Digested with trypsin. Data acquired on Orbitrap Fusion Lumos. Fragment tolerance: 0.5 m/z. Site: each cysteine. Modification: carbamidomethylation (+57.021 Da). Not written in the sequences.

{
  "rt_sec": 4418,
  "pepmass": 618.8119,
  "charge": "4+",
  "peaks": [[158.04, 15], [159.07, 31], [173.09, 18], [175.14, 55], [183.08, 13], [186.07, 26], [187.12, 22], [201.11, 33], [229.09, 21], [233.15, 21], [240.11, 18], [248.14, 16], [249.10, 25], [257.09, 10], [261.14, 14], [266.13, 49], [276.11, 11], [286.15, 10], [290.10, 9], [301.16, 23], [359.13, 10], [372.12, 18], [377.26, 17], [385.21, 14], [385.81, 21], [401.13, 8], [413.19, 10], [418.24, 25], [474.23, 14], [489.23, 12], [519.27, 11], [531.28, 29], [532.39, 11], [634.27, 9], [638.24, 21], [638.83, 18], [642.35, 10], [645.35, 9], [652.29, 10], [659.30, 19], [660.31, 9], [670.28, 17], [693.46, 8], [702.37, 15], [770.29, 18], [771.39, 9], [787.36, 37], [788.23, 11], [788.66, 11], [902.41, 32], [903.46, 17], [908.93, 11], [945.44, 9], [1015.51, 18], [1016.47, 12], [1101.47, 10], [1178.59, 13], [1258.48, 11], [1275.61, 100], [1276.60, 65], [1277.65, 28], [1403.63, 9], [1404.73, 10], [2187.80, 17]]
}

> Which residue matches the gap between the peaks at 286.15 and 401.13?
The residue mass of aspartate (D) is 115.03, which matches the gap of 114.98.

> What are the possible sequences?
* GDIDANAFQHKPYLDQQLKDR, probability 99%

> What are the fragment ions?
| m/z | ion |
|---|---|
| 175.14 | y1 |
| 290.10 | y2 |
| 418.24 | y3 |
| 531.28 | y4 |
| 266.13 | y4(2+) |
| 659.30 | y5 |
| 787.36 | y6 |
| 902.41 | y7 |
| 1015.51 | y8 |
| 1178.59 | y9 |
| 1275.61 | y10 |
| 638.24 | y10(2+) |
| 1403.63 | y11 |
| 702.37 | y11(2+) |
| 908.93 | y14(2+) |
| 173.09 | b2 |
| 286.15 | b3 |
| 401.13 | b4 |
| 201.11 | b4(2+) |
| 158.04 | y1-NH3 |
| 642.35 | y5-NH3 |
| 693.46 | y11-H2O(2+) |
| 532.39 | y4 13C |
| 660.31 | y5 13C |
| 788.23 | y6 13C |
| 903.46 | y7 13C |
| 1016.47 | y8 13C |
| 1276.60 | y10 13C |